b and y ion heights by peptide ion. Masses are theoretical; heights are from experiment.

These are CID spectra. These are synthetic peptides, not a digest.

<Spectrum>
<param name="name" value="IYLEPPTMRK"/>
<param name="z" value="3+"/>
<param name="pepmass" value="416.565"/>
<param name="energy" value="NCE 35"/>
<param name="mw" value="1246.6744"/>
<mzs>147.113 152.111 217.631 268.155 277.155 303.214 365.207 390.239 429.729 434.254 486.271 519.281 535.302 551.292 567.802 616.334 632.355 713.387 729.408 814.435 858.450 971.534</mzs>
<intensities>0.01 0.01 0.01 0.01 0.25 0.01 0.44 0.02 0.06 0.01 1.00 0.03 0.01 0.01 0.55 0.01 0.01 0.01 0.04 0.01 0.01 0.01</intensities>
<ion>"y1" "y2^2" "y3^2" "y4^2" "b2" "y2" "y6^2" "b3" "y7^2" "y3" "y8^2" "b4" "y4" "b9^2" "y9^2" "b5" "y5" "b6" "y6" "b7" "y7" "y8"</ion>
</Spectrum>

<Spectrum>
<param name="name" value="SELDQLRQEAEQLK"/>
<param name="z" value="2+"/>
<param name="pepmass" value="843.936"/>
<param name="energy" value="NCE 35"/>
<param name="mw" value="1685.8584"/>
<mzs>260.197 330.166 388.255 423.222 445.193 501.272 517.298 550.273 557.814 573.251 585.791 588.335 621.844 650.312 679.357 686.336 714.342 717.378 735.899 770.884 800.420 845.436 970.495 1001.537 1099.538 1114.621 1170.575 1242.680 1299.618 1357.707 1427.676 1470.791 1540.760</mzs>
<intensities>0.13 0.07 0.19 0.04 0.05 0.03 0.12 0.11 0.06 0.07 0.25 0.33 1.00 0.25 0.22 0.20 0.38 0.21 0.76 0.33 0.21 0.01 0.27 0.26 0.69 0.15 0.52 0.06 0.80 0.06 0.61 0.01 0.51</intensities>
<ion>"y2" "b3" "y3" "y7^2" "b4" "y8^2" "y4" "b9^2" "y9^2" "b5" "b10^2" "y5" "y10^2" "b11^2" "y11^2" "b6" "b12^2" "y6" "y12^2" "b13^2" "y13^2" "y7" "b8" "y8" "b9" "y9" "b10" "y10" "b11" "y11" "b12" "y12" "b13"</ion>
</Spectrum>

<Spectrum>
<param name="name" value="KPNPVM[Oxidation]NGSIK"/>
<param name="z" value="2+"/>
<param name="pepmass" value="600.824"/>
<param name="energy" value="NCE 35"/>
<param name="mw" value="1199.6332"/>
<mzs>226.155 259.650 260.197 340.198 342.181 347.229 382.702 399.202 404.250 427.713 431.229 437.251 471.229 488.250 518.293 527.771 536.776 665.329 683.354 764.397 797.397 854.419 861.450 941.451 975.493 1054.535 1072.546</mzs>
<intensities>0.16 0.01 0.04 0.10 0.02 0.02 0.01 0.03 0.04 0.01 0.09 0.01 0.03 0.10 0.12 0.18 1.00 0.12 0.03 0.04 0.27 0.03 0.96 0.19 0.50 0.48 0.36</intensities>
<ion>"b2" "y5^2" "y2" "b3" "b6^2" "y3" "y7^2" "b7^2" "y4" "b8^2" "y8^2" "b4" "b9^2" "y9^2" "y5" "b10^2" "y10^2" "y6" "b6" "y7" "b7" "b8" "y8" "b9" "y9" "b10" "y10"</ion>
</Spectrum>

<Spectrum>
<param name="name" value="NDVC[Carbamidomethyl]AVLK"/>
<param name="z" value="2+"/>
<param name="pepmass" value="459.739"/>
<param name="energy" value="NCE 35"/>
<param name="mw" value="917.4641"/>
<mzs>147.113 230.077 260.197 295.670 329.146 345.204 359.265 402.718 430.302 489.176 560.213 590.333 659.282 689.401 772.366 804.428</mzs>
<intensities>0.06 0.43 0.12 0.01 0.43 0.05 0.04 0.06 0.11 0.03 0.02 0.85 0.07 1.00 0.08 0.08</intensities>
<ion>"y1" "b2" "y2" "y5^2" "b3" "y6^2" "y3" "y7^2" "y4" "b4" "b5" "y5" "b6" "y6" "b7" "y7"</ion>
</Spectrum>

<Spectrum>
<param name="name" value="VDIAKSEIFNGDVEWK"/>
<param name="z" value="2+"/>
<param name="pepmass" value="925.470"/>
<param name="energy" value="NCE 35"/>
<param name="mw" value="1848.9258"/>
<mzs>328.187 333.192 399.224 462.235 497.735 502.277 527.319 554.277 559.298 561.303 614.351 645.322 662.314 676.330 726.362 733.352 743.393 759.378 761.880 818.422 847.394 852.417 856.477 875.936 994.463 1003.546 1107.547 1117.589 1174.610 1236.589 1289.637 1323.622 1388.706 1451.717 1517.748 1522.754 1635.838 1703.828</mzs>
<intensities>0.05 0.15 0.09 0.08 0.02 0.01 0.04 0.01 0.02 0.23 0.09 0.02 0.03 0.06 0.26 0.27 0.20 0.04 0.22 0.76 0.25 0.11 0.26 0.08 0.48 0.16 0.37 0.06 0.02 0.24 0.21 1.00 0.13 0.16 0.32 0.03 0.01 0.04</intensities>
<ion>"b3" "y2" "b4" "y3" "y8^2" "b9^2" "b5" "y9^2" "b10^2" "y4" "b6" "b12^2" "y11^2" "y5" "y12^2" "y6" "b7" "b14^2" "y13^2" "y14^2" "y7" "b15^2" "b8" "y15^2" "y8" "b9" "y9" "b10" "b11" "y10" "b12" "y11" "b13" "y12" "b14" "y13" "y14" "b15"</ion>
</Spectrum>

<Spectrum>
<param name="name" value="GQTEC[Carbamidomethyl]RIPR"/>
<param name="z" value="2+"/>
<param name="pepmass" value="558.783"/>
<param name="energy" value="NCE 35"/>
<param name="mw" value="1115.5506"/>
<mzs>175.119 186.087 271.182 272.172 287.135 351.197 366.658 385.256 415.719 416.178 423.200 466.243 471.727 530.272 541.357 576.208 701.388 732.309 830.430 845.393 931.478 942.446</mzs>
<intensities>0.09 0.08 0.03 0.42 0.04 1.00 0.01 0.22 0.06 0.04 0.01 0.15 0.03 0.11 0.74 0.02 0.09 0.28 0.02 0.37 0.03 0.14</intensities>
<ion>"y1" "b2" "y4^2" "y2" "b3" "y5^2" "b6^2" "y3" "y6^2" "b4" "b7^2" "y7^2" "b8^2" "y8^2" "y4" "b5" "y5" "b6" "y6" "b7" "y7" "b8"</ion>
</Spectrum>

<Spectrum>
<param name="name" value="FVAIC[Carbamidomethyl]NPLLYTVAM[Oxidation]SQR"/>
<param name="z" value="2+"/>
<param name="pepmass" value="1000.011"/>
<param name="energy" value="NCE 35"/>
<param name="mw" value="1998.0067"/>
<mzs>303.178 318.181 390.210 431.265 486.234 537.245 591.296 599.318 608.282 647.845 704.866 705.339 707.350 802.392 808.398 841.424 876.942 915.476 971.461 1028.560 1084.546 1191.623 1197.630 1292.671 1294.682 1391.739 1408.725 1462.776 1568.756 1609.812 1696.844 1752.877 1824.902 1851.946</mzs>
<intensities>0.01 0.06 0.13 0.05 0.01 0.17 0.07 0.01 0.54 0.01 0.01 0.11 0.25 0.03 0.80 0.21 0.30 0.20 1.00 0.28 0.30 0.28 0.07 0.10 0.76 0.12 0.36 0.06 0.38 0.10 0.02 0.03 0.03 0.01</intensities>
<ion>"y2" "b3" "y3" "b4" "y8^2" "y4" "b5" "y10^2" "y5" "y11^2" "y12^2" "b6" "y6" "b7" "y7" "y14^2" "y15^2" "b8" "y8" "b9" "y9" "b10" "y10" "b11" "y11" "b12" "y12" "b13" "y13" "b14" "b15" "y15" "b16" "y16"</ion>
</Spectrum>